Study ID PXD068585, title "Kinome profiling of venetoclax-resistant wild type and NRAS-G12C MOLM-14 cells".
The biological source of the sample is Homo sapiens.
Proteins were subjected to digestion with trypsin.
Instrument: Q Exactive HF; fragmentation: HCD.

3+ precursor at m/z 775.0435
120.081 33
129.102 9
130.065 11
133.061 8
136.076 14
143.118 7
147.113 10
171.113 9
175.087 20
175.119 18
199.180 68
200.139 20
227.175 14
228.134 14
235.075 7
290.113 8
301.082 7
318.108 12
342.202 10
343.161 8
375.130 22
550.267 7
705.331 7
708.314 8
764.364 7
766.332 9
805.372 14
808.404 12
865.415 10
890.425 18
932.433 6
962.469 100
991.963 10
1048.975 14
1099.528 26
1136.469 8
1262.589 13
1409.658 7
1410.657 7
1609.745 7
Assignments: {"y1 +R": 175.119, "y7": 865.415, "y8 +P": 962.469, "y9 +H": 1099.528, "y9^2+": 550.267, "y10 +Y": 1262.589, "y11 +F": 1409.658, "y11^2+": 705.331, "y13 +AE": 1609.745, "y13^2+": 805.372, "y15^2+ +GL": 890.425, "y17^2+ +DW[Oxidation]": 1048.975, "b2 +LI": 227.175, "b3 +D": 342.202, "a2": 199.180, "internal-GL-CO": 143.118, "internal-GL": 171.113, "internal-DW[Oxidation]-CO": 290.113, "internal-DW[Oxidation]": 318.108, "internal-DW[Oxidation]G": 375.130, "imm. F": 120.081, "imm. Y": 136.076, "y11 iso1": 1410.657}
Best candidate: LIDW[Oxidation]GLAEFYHPGQEYNVR
How sure: probable
Molecular formula: C108H151N27O31
Error: +0.7 ppm
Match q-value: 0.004
Measured neutral mass: 2322.109 Da